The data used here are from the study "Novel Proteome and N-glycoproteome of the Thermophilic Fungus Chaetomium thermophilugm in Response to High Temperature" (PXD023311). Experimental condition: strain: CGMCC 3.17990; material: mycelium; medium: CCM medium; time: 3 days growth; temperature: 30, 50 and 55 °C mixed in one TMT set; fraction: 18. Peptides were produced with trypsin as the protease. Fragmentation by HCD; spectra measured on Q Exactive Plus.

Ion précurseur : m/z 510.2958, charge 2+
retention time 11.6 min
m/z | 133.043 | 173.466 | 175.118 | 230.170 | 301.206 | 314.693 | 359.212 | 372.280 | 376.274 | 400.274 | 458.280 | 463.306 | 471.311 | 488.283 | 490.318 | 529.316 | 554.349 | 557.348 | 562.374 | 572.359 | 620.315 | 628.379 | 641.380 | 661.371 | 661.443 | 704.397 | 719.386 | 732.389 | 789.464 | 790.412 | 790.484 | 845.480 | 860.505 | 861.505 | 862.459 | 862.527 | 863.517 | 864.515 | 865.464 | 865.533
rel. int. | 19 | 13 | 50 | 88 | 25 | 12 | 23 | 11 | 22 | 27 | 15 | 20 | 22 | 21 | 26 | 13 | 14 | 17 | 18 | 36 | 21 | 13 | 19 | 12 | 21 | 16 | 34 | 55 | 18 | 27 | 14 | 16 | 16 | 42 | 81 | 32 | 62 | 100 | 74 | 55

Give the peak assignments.
y1 +R at 175.118 | y5 at 620.315 | y6 +V at 719.386 | b1 +[TMT6plex]-A at 301.206 | b2 +V at 400.274 | b3 +A at 471.311 | b4 +T at 572.359 | b5 +C[Carbamidomethyl] at 732.389 | b6 +I at 845.480 | b4-H2O at 554.349 | a2 at 372.280 | a5 at 704.397 | imm C(cam) at 133.043 | intact tag at 230.170

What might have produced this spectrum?
[TMT6plex]-AVATC[Carbamidomethyl]IR - 0.99

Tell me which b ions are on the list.
b1, b2, b3, b4, b5 and b6.